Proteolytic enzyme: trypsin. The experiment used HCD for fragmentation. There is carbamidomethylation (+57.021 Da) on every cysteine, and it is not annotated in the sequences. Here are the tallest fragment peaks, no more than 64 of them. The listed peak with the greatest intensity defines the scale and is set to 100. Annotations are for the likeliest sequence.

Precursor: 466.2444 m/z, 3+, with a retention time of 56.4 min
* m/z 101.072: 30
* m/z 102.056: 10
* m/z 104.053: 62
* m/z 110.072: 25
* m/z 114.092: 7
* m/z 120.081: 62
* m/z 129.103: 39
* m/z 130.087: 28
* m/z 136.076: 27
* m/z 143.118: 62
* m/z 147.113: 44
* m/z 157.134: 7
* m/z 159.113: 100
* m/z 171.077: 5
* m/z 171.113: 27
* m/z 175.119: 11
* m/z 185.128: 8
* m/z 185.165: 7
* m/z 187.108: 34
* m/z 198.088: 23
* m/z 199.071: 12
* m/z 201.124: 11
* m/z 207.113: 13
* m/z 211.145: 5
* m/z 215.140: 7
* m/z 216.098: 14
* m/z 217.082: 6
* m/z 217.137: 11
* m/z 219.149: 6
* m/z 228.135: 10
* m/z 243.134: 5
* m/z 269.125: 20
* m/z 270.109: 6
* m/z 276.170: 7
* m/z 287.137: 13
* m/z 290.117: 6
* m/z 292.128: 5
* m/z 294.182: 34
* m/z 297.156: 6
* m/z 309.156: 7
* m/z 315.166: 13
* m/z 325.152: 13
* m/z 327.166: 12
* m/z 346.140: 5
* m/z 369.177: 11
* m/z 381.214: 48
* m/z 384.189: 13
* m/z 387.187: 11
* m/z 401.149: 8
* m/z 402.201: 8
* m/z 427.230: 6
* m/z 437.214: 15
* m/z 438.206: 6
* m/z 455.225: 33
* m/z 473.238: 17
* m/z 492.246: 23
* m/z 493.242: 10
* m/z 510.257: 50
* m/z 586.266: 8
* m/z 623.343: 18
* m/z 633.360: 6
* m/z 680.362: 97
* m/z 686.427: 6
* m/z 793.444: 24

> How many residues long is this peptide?
13 residues in total.

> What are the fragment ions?
147.113 is y_1; 294.182 is y_2; 381.214 is y_3; 510.257 is y_4; 623.343 is y_5; 680.362 is y_6; 793.444 is y_7; 187.108 is b_2; 315.166 is b_3; 402.201 is b_4; 473.238 is b_5; 129.103 is y_1-H2O; 130.087 is y_1-NH3; 276.170 is y_2-H2O; 492.246 is y_4-H2O; 297.156 is b_3-H2O; 384.189 is b_4-H2O; 455.225 is b_5-H2O; 586.266 is b_6-H2O; 159.113 is a_2; 143.118 is internal-LG-CO; 171.113 is internal-LG; 198.088 is internal-QS-H2O; 199.071 is internal-ES-H2O; 215.140 is internal-IE-CO; 216.098 is internal-QS; 217.082 is internal-ES; 228.135 is internal-VQ; 243.134 is internal-IE; 269.125 is internal-QSA-H2O; 287.137 is internal-QSA; 290.117 is internal-SAM; 387.187 is internal-GIES; 101.072 is immonium Q; 102.056 is immonium E; 104.053 is immonium M; 120.081 is immonium F

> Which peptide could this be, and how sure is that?
SVQSAMLGIESFK (99%)

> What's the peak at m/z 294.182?
The m/z 294.182 peak is y_2, meaning the last 2 residues (FK), charge 1+.

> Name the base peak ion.
Peak m/z 159.113 -> a_2: the first 2 residues (SV), charge 1+, minus CO.

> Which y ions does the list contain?
y1, y2, y3, y4, y5, y6 and y7.